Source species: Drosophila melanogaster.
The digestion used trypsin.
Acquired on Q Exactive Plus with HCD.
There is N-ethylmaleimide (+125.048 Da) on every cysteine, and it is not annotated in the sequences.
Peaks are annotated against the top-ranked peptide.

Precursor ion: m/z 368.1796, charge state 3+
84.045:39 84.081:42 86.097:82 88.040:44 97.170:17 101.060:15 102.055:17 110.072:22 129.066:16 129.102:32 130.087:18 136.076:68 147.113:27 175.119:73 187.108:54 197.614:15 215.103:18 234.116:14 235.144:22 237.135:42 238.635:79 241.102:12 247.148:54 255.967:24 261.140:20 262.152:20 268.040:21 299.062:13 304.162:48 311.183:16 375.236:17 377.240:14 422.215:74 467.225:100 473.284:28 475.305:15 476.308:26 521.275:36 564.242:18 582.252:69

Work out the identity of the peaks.
- y1 +R, 175.119
- y2 +E, 304.162
- y3 +Y, 467.225
- y3++, 234.116
- y4 +D, 582.252
- b2 +VH, 237.135
- b4 +GQ, 422.215
- y4-H2O, 564.242
- VD-CO internal, 187.108
- VD internal, 215.103
- immonium E-H2O, 84.045
- immonium D, 88.040
- immonium E, 102.055
- immonium H, 110.072
- immonium Y, 136.076

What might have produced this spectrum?
VHGQVDYER (firm, 99%)

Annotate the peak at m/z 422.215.
m/z 422.215 corresponds to b4, i.e. the first 4 residues (VHGQ), charge 1+.

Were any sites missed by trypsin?
Count: 0.

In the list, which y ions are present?
y1, y2, y3 and y4.